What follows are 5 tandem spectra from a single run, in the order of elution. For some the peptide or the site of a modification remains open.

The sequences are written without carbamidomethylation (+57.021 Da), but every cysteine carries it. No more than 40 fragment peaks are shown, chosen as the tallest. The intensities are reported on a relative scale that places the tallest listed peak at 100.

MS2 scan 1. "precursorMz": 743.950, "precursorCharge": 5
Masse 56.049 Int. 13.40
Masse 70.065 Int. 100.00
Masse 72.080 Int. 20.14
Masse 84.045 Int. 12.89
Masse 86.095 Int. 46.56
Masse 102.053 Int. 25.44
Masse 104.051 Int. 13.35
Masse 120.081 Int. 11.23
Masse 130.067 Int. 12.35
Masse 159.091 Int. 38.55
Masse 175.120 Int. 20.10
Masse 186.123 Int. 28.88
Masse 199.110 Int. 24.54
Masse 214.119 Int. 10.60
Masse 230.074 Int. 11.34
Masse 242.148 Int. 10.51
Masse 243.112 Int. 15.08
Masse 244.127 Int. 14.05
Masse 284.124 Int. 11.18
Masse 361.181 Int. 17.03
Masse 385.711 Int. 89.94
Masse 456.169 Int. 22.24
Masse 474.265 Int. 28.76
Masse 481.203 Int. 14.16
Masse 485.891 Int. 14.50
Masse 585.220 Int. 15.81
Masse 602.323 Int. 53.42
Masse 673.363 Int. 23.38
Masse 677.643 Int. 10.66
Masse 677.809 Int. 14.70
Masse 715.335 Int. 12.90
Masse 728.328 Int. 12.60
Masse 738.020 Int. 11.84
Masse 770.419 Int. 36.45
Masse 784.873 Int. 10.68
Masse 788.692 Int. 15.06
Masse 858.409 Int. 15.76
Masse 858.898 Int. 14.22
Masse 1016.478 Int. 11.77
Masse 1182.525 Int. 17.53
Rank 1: NVTHNGCGHILHDLFWQNMSPEGGDEPAGALADR (confidence 90%)
Chemical formula: C158H235N49O52S2 | Share of listed intensity explained: 75% | Cleavages seen: 12 of 33 | Neutral mass: 3714.714 Da
Fragment ions:
Masse 56.049 Int. 13.40 "unassigned"
Masse 70.065 Int. 100.00 "Imm-P"
Masse 72.080 Int. 20.14 "Imm-V"
Masse 84.045 Int. 12.89 "Imm-E-H2O"
Masse 86.095 Int. 46.56 "Imm-L/I"
Masse 102.053 Int. 25.44 "unassigned"
Masse 104.051 Int. 13.35 "Imm-M"
Masse 120.081 Int. 11.23 "Imm-F"
Masse 130.067 Int. 12.35 "unassigned"
Masse 159.091 Int. 38.55 "Imm-W"
Masse 175.120 Int. 20.10 "y1"
Masse 186.123 Int. 28.88 "a2"
Masse 199.110 Int. 24.54 "unassigned"
Masse 214.119 Int. 10.60 "b2"
Masse 230.074 Int. 11.34 "unassigned"
Masse 242.148 Int. 10.51 "internal-GAL"
Masse 243.112 Int. 15.08 "unassigned"
Masse 244.127 Int. 14.05 "unassigned"
Masse 284.124 Int. 11.18 "internal-PEG"
Masse 361.181 Int. 17.03 "y3"
Masse 385.711 Int. 89.94 "y8++"
Masse 456.169 Int. 22.24 "internal-PEGGD"
Masse 474.265 Int. 28.76 "y4"
Masse 481.203 Int. 14.16 "unassigned"
Masse 485.891 Int. 14.50 "b13+++"
Masse 585.220 Int. 15.81 "unassigned"
Masse 602.323 Int. 53.42 "y6"
Masse 673.363 Int. 23.38 "y7"
Masse 677.643 Int. 10.66 "unassigned"
Masse 677.809 Int. 14.70 "y14++"
Masse 715.335 Int. 12.90 "b18+++"
Masse 728.328 Int. 12.60 "b13++"
Masse 738.020 Int. 11.84 "unassigned"
Masse 770.419 Int. 36.45 "y8"
Masse 784.873 Int. 10.68 "b14++"
Masse 788.692 Int. 15.06 "unassigned"
Masse 858.409 Int. 15.76 "b15++"
Masse 858.898 Int. 14.22 "unassigned"
Masse 1016.478 Int. 11.77 "unassigned"
Masse 1182.525 Int. 17.53 "unassigned"

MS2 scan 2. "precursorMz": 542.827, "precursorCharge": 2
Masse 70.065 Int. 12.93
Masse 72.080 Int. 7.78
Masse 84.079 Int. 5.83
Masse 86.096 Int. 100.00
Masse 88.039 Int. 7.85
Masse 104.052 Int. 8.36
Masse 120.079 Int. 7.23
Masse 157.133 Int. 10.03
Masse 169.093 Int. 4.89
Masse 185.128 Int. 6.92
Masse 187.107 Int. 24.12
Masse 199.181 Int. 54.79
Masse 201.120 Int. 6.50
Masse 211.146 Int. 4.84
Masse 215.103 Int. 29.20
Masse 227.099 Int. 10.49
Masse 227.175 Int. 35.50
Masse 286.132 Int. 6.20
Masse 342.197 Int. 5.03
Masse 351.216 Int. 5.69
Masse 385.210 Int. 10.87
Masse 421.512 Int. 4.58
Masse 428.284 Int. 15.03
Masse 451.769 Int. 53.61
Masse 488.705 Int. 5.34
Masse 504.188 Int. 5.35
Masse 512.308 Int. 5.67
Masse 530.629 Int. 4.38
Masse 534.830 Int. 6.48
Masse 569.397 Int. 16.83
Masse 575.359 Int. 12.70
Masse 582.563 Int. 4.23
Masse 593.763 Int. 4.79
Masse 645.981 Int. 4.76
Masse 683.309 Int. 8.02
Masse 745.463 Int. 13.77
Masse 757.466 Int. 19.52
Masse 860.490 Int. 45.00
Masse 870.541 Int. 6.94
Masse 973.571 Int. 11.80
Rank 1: DVLGMPLVLK (confidence 90%)
Chemical formula: C50H89N11O13S | Share of listed intensity explained: 40% | Cleavages seen: 4 of 9 | Neutral mass: 1083.639 Da
Fragment ions:
Masse 70.065 Int. 12.93 "Imm-P"
Masse 72.080 Int. 7.78 "Imm-V"
Masse 84.079 Int. 5.83 "unassigned"
Masse 86.096 Int. 100.00 "Imm-L/I"
Masse 88.039 Int. 7.85 "a1"
Masse 104.052 Int. 8.36 "Imm-M"
Masse 120.079 Int. 7.23 "unassigned"
Masse 157.133 Int. 10.03 "unassigned"
Masse 169.093 Int. 4.89 "unassigned"
Masse 185.128 Int. 6.92 "unassigned"
Masse 187.107 Int. 24.12 "a2"
Masse 199.181 Int. 54.79 "unassigned"
Masse 201.120 Int. 6.50 "unassigned"
Masse 211.146 Int. 4.84 "unassigned"
Masse 215.103 Int. 29.20 "b2"
Masse 227.099 Int. 10.49 "unassigned"
Masse 227.175 Int. 35.50 "unassigned"
Masse 286.132 Int. 6.20 "unassigned"
Masse 342.197 Int. 5.03 "unassigned"
Masse 351.216 Int. 5.69 "unassigned"
Masse 385.210 Int. 10.87 "b4"
Masse 421.512 Int. 4.58 "unassigned"
Masse 428.284 Int. 15.03 "unassigned"
Masse 451.769 Int. 53.61 "unassigned"
Masse 488.705 Int. 5.34 "unassigned"
Masse 504.188 Int. 5.35 "unassigned"
Masse 512.308 Int. 5.67 "unassigned"
Masse 530.629 Int. 4.38 "unassigned"
Masse 534.830 Int. 6.48 "unassigned"
Masse 569.397 Int. 16.83 "y5"
Masse 575.359 Int. 12.70 "unassigned"
Masse 582.563 Int. 4.23 "unassigned"
Masse 593.763 Int. 4.79 "unassigned"
Masse 645.981 Int. 4.76 "unassigned"
Masse 683.309 Int. 8.02 "unassigned"
Masse 745.463 Int. 13.77 "unassigned"
Masse 757.466 Int. 19.52 "y7"
Masse 860.490 Int. 45.00 "unassigned"
Masse 870.541 Int. 6.94 "y8"
Masse 973.571 Int. 11.80 "unassigned"

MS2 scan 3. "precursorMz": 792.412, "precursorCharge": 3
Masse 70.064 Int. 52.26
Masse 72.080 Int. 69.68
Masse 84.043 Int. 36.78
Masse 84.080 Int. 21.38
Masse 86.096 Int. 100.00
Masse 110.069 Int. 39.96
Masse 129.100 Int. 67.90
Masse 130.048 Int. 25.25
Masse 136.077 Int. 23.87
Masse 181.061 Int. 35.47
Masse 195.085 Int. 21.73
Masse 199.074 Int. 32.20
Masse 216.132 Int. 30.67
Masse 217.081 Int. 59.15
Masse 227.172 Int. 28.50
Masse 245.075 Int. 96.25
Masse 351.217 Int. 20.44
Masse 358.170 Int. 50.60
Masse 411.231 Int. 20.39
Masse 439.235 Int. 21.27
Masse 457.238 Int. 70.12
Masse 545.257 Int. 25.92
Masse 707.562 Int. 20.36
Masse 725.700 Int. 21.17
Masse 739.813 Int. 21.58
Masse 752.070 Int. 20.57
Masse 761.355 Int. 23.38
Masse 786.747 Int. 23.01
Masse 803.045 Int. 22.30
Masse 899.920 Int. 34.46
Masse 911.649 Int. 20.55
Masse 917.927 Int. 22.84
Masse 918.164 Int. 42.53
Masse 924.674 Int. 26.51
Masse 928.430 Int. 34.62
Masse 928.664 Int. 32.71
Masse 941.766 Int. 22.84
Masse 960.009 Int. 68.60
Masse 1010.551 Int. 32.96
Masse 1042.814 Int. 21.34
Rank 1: NDKVPGSLDYVDLSLELVDKR (confidence 60%)
Neutral mass: 2374.214 Da
Fragment ions:
Masse 70.064 Int. 52.26 "Imm-P"
Masse 72.080 Int. 69.68 "Imm-V"
Masse 84.043 Int. 36.78 "Imm-E-H2O"
Masse 84.080 Int. 21.38 "Imm-K-NH3"
Masse 86.096 Int. 100.00 "Imm-L/I"
Masse 110.069 Int. 39.96 "unassigned"
Masse 129.100 Int. 67.90 "unassigned"
Masse 130.048 Int. 25.25 "unassigned"
Masse 136.077 Int. 23.87 "Imm-Y"
Masse 181.061 Int. 35.47 "unassigned"
Masse 195.085 Int. 21.73 "unassigned"
Masse 199.074 Int. 32.20 "unassigned"
Masse 216.132 Int. 30.67 "unassigned"
Masse 217.081 Int. 59.15 "unassigned"
Masse 227.172 Int. 28.50 "unassigned"
Masse 245.075 Int. 96.25 "unassigned"
Masse 351.217 Int. 20.44 "unassigned"
Masse 358.170 Int. 50.60 "b3"
Masse 411.231 Int. 20.39 "unassigned"
Masse 439.235 Int. 21.27 "b4-H2O"
Masse 457.238 Int. 70.12 "b4"
Masse 545.257 Int. 25.92 "b10++"
Masse 707.562 Int. 20.36 "unassigned"
Masse 725.700 Int. 21.17 "unassigned"
Masse 739.813 Int. 21.58 "unassigned"
Masse 752.070 Int. 20.57 "unassigned"
Masse 761.355 Int. 23.38 "unassigned"
Masse 786.747 Int. 23.01 "p-NH3+++"
Masse 803.045 Int. 22.30 "unassigned"
Masse 899.920 Int. 34.46 "unassigned"
Masse 911.649 Int. 20.55 "unassigned"
Masse 917.927 Int. 22.84 "unassigned"
Masse 918.164 Int. 42.53 "unassigned"
Masse 924.674 Int. 26.51 "unassigned"
Masse 928.430 Int. 34.62 "unassigned"
Masse 928.664 Int. 32.71 "unassigned"
Masse 941.766 Int. 22.84 "unassigned"
Masse 960.009 Int. 68.60 "y17++"
Masse 1010.551 Int. 32.96 "unassigned"
Masse 1042.814 Int. 21.34 "unassigned"

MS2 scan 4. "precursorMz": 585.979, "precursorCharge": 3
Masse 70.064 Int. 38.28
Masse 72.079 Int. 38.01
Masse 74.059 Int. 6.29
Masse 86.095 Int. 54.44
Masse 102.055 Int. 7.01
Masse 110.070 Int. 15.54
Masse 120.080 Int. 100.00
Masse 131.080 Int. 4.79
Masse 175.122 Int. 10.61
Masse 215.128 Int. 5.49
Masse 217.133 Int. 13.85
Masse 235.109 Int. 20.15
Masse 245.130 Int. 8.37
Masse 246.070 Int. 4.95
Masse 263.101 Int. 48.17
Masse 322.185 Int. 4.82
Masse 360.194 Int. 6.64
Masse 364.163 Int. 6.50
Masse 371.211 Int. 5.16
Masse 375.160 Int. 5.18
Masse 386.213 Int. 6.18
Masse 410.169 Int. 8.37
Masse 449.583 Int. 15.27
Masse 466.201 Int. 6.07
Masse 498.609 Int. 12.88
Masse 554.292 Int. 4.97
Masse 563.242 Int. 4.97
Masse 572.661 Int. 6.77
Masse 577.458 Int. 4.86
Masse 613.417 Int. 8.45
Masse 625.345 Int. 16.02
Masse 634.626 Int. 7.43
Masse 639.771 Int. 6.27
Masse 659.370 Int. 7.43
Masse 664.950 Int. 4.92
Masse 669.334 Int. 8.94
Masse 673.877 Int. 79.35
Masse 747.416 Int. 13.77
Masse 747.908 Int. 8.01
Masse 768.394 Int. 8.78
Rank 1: FDFPPTGLLVDELHR (confidence 90%)
Chemical formula: C82H122N20O23 | Share of listed intensity explained: 81% | Cleavages seen: 6 of 14 | Neutral mass: 1754.915 Da
Fragment ions:
Masse 70.064 Int. 38.28 "Imm-P"
Masse 72.079 Int. 38.01 "Imm-V"
Masse 74.059 Int. 6.29 "Imm-T"
Masse 86.095 Int. 54.44 "Imm-L/I"
Masse 102.055 Int. 7.01 "Imm-E"
Masse 110.070 Int. 15.54 "Imm-H"
Masse 120.080 Int. 100.00 "Imm-F"
Masse 131.080 Int. 4.79 "unassigned"
Masse 175.122 Int. 10.61 "y1"
Masse 215.128 Int. 5.49 "unassigned"
Masse 217.133 Int. 13.85 "internal-FP-CO"
Masse 235.109 Int. 20.15 "a2"
Masse 245.130 Int. 8.37 "internal-FP"
Masse 246.070 Int. 4.95 "unassigned"
Masse 263.101 Int. 48.17 "b2"
Masse 322.185 Int. 4.82 "unassigned"
Masse 360.194 Int. 6.64 "unassigned"
Masse 364.163 Int. 6.50 "unassigned"
Masse 371.211 Int. 5.16 "unassigned"
Masse 375.160 Int. 5.18 "unassigned"
Masse 386.213 Int. 6.18 "unassigned"
Masse 410.169 Int. 8.37 "b3"
Masse 449.583 Int. 15.27 "y12+++"
Masse 466.201 Int. 6.07 "unassigned"
Masse 498.609 Int. 12.88 "y13+++"
Masse 554.292 Int. 4.97 "unassigned"
Masse 563.242 Int. 4.97 "unassigned"
Masse 572.661 Int. 6.77 "unassigned"
Masse 577.458 Int. 4.86 "unassigned"
Masse 613.417 Int. 8.45 "unassigned"
Masse 625.345 Int. 16.02 "y11++"
Masse 634.626 Int. 7.43 "unassigned"
Masse 639.771 Int. 6.27 "unassigned"
Masse 659.370 Int. 7.43 "unassigned"
Masse 664.950 Int. 4.92 "unassigned"
Masse 669.334 Int. 8.94 "y5"
Masse 673.877 Int. 79.35 "y12++"
Masse 747.416 Int. 13.77 "y13++"
Masse 747.908 Int. 8.01 "unassigned"
Masse 768.394 Int. 8.78 "y6"

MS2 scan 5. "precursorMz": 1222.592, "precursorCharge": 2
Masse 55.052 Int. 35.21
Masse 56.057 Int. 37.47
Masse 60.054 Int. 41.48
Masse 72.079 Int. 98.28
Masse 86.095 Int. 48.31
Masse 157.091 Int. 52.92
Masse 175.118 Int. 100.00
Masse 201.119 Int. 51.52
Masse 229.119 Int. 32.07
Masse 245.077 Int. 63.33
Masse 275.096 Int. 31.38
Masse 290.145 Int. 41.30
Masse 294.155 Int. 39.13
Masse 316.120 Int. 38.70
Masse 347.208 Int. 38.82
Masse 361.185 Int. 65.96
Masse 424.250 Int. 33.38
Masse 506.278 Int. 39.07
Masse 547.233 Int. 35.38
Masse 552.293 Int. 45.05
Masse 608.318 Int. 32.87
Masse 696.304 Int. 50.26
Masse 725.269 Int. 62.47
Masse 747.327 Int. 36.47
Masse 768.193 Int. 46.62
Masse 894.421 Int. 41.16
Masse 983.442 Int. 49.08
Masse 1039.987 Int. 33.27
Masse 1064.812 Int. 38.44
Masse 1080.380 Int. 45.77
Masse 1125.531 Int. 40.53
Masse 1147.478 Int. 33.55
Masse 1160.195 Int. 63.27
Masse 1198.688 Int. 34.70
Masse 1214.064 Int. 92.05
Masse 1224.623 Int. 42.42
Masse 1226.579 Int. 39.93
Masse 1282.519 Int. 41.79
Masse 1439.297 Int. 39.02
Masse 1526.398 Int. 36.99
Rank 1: DIIEADAFIHVGEDFQPWADR (confidence 90%)
Chemical formula: C111H158N28O35 | Share of listed intensity explained: 35% | Cleavages seen: 6 of 20 | Neutral mass: 2443.169 Da
Fragment ions:
Masse 55.052 Int. 35.21 "unassigned"
Masse 56.057 Int. 37.47 "unassigned"
Masse 60.054 Int. 41.48 "unassigned"
Masse 72.079 Int. 98.28 "Imm-V"
Masse 86.095 Int. 48.31 "Imm-L/I"
Masse 157.091 Int. 52.92 "unassigned"
Masse 175.118 Int. 100.00 "y1"
Masse 201.119 Int. 51.52 "a2"
Masse 229.119 Int. 32.07 "b2"
Masse 245.077 Int. 63.33 "unassigned"
Masse 275.096 Int. 31.38 "unassigned"
Masse 290.145 Int. 41.30 "y2"
Masse 294.155 Int. 39.13 "internal-HVG"
Masse 316.120 Int. 38.70 "unassigned"
Masse 347.208 Int. 38.82 "unassigned"
Masse 361.185 Int. 65.96 "y3"
Masse 424.250 Int. 33.38 "unassigned"
Masse 506.278 Int. 39.07 "unassigned"
Masse 547.233 Int. 35.38 "unassigned"
Masse 552.293 Int. 45.05 "unassigned"
Masse 608.318 Int. 32.87 "unassigned"
Masse 696.304 Int. 50.26 "unassigned"
Masse 725.269 Int. 62.47 "unassigned"
Masse 747.327 Int. 36.47 "unassigned"
Masse 768.193 Int. 46.62 "unassigned"
Masse 894.421 Int. 41.16 "y15++"
Masse 983.442 Int. 49.08 "unassigned"
Masse 1039.987 Int. 33.27 "unassigned"
Masse 1064.812 Int. 38.44 "unassigned"
Masse 1080.380 Int. 45.77 "unassigned"
Masse 1125.531 Int. 40.53 "unassigned"
Masse 1147.478 Int. 33.55 "unassigned"
Masse 1160.195 Int. 63.27 "unassigned"
Masse 1198.688 Int. 34.70 "unassigned"
Masse 1214.064 Int. 92.05 "p-NH3++"
Masse 1224.623 Int. 42.42 "b11"
Masse 1226.579 Int. 39.93 "unassigned"
Masse 1282.519 Int. 41.79 "unassigned"
Masse 1439.297 Int. 39.02 "unassigned"
Masse 1526.398 Int. 36.99 "unassigned"

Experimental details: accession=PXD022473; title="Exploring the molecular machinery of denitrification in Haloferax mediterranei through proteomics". The biological source of the sample is Haloferax mediterranei ATCC 33500. Peptides were produced with trypsin as the protease. Spectra were acquired by CID fragmentation.